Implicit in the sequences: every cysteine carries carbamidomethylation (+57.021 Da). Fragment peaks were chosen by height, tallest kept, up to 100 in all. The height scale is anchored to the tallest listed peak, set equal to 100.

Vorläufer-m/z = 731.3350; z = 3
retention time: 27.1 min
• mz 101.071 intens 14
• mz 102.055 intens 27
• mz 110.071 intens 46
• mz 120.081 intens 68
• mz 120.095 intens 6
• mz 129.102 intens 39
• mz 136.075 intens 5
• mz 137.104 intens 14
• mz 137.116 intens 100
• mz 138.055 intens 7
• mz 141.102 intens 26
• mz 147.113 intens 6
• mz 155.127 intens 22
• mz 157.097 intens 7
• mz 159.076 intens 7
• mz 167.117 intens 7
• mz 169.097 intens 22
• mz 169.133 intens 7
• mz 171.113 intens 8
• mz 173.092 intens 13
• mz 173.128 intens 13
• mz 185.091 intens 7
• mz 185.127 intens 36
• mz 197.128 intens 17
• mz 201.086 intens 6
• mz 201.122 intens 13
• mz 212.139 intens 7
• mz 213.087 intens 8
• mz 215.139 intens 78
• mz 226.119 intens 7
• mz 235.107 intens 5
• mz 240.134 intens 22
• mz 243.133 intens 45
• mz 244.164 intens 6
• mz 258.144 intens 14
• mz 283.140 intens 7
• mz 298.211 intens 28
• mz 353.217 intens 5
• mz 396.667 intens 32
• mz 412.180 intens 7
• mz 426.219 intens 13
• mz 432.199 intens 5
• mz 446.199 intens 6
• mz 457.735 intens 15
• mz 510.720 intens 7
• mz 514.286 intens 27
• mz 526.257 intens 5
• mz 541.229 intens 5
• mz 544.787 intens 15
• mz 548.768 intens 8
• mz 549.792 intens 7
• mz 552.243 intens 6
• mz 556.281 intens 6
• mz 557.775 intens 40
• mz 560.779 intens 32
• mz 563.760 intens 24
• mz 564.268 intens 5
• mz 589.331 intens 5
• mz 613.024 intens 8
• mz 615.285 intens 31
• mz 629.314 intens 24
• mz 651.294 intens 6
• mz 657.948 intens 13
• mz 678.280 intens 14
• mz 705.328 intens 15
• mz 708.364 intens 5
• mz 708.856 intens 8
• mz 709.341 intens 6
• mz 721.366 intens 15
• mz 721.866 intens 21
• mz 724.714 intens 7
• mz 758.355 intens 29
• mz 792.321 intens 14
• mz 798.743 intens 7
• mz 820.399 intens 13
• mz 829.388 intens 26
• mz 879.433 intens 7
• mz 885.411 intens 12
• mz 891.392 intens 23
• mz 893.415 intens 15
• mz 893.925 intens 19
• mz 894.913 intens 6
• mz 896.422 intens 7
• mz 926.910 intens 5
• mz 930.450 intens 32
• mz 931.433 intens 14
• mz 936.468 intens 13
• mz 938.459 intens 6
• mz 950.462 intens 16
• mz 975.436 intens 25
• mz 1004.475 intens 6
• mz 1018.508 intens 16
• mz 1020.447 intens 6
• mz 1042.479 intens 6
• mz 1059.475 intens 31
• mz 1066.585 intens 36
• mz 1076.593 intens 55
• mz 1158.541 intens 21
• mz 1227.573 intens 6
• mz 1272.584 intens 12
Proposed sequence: LEPANEEHNVETAEDSEIR(+10.01) (99%)
Modified residues: a heavy SILAC label on R19 | Chemical formula: C83[13C]6H140N22[15N]4O38 | Theoretical neutral mass: 2190.9905 Da | Backbone bonds with an ion: 14 of 18 | Taxon: Homo sapiens
Annotated peaks: 185.127 y1, 298.211 y2, 514.286 y4, 629.314 y5, 758.355 y6, 829.388 y7, 930.450 y8, 1059.475 y9, 1158.541 y10, 1272.584 y11, 705.328 y12^2, 891.392 y15^2, 926.910 y16^2, 975.436 y17^2, 243.133 b2, 167.117 y1-H2O, 215.139 a2, 283.140 int. PAN, 412.180 int. EPAN, 678.280 int. PANEEH, 102.055 immonium E, 110.071 immonium H

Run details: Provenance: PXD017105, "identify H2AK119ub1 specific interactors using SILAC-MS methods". The specimen is from Homo sapiens. Sample details: strain: HEK293T; material: nuclear extract pull-down; extract: mononucleosome pull-down, in-gel digest; bait: H2AK119ub1 mononucleosome and unmodified H2A mononucleosome mixed. The protein sample was treated with trypsin for digestion. The peptide ions were fragmented by HCD; the mass spectrometer was Q Exactive.